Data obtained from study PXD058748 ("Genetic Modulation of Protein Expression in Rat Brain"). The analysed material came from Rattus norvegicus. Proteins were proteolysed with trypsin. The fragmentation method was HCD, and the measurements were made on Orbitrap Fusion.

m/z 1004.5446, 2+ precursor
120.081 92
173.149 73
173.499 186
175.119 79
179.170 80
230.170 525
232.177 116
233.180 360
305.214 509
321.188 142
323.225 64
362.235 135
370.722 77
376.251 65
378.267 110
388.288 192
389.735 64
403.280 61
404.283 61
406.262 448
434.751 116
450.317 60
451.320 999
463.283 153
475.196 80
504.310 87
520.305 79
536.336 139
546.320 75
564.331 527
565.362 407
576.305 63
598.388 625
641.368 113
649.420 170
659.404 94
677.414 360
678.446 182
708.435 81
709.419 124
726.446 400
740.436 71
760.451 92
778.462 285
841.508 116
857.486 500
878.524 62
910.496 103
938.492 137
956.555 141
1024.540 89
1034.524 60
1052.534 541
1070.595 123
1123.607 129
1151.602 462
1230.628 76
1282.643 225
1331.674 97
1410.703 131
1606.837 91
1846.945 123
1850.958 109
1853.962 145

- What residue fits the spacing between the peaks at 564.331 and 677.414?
  The residue matching the gap of 113.083 is leucine or isoleucine (L/I), residue mass 113.084.

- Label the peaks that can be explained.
  451.320 y1 +K(+304.21), 598.388 y2 +F, 726.446 y3 +Q, 857.486 y4 +M, 956.555 y5 +V, 1070.595 y6 +N, 1230.628 y7 +C(+57.02), 1331.674 y8 +T, 406.262 b1 +(+304.21)-T, 463.283 b2 +G, 564.331 b3 +T, 677.414 b4 +L, 778.462 b5 +T, 938.492 b6 +C(+57.02), 1052.534 b7 +N, 1151.602 b8 +V, 1282.643 b9 +M, 1410.703 b10 +Q, 708.435 y3-H2O, 709.419 y3-NH3, 546.320 b3-H2O, 659.404 b4-H2O, 760.451 b5-H2O, 1034.524 b7-H2O, 378.267 a1, 536.336 a3, 649.420 a4, 910.496 a6, 1024.540 a7, 1123.607 a8, 475.196 internal TC(+57.02)NV, 120.081 imm. F, 305.214 intact tag

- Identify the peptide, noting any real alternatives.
  #1 (+304.21)-TGTLTC(+57.02)NVMQFK(+304.21) - high, 99%

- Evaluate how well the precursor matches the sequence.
  The error is -1.6 ppm relative to the theoretical m/z of 1004.5462.

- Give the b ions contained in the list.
  b1, b2, b3, b4, b5, b6, b7, b8, b9 and b10.

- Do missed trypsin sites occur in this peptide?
  No, none.